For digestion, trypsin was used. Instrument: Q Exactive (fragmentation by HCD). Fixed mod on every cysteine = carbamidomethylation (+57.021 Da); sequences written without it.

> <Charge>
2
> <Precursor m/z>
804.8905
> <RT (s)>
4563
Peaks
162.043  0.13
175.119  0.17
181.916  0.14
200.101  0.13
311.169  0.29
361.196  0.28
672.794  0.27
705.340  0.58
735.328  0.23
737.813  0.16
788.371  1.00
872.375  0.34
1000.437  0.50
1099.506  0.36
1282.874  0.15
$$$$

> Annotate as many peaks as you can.
175.119: y1
200.101: b3
311.169: int PNV
361.196: y2
705.340: y12++
735.328: y6
872.375: y7
1000.437: y8
1099.506: y9

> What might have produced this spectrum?
GAAPNVVQHGMGEWR, probability 0.99